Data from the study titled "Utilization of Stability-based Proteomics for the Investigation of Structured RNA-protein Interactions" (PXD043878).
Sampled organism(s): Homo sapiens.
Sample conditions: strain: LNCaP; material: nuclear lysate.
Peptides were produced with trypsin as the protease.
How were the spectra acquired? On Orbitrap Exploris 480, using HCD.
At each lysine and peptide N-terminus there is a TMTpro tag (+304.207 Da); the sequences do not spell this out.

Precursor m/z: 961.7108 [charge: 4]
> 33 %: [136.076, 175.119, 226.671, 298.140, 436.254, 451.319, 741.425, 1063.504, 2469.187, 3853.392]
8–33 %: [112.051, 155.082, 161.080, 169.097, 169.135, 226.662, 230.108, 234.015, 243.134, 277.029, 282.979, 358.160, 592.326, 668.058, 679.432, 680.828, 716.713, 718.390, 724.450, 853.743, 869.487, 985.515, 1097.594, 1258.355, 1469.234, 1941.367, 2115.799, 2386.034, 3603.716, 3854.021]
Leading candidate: MPGQTEDPAELMLENYDTMYLLDQPVLEQR, tentative
Measured neutral mass: 3842.814 Da
Interpreted peaks: 436.25 [b1], 741.43 [y6], 136.08 [Y immonium], 298.14 [int(PAE)], 175.12 [y1], 1063.50 [b7], 718.39 [b4], 869.49 [y7], 1097.59 [y9]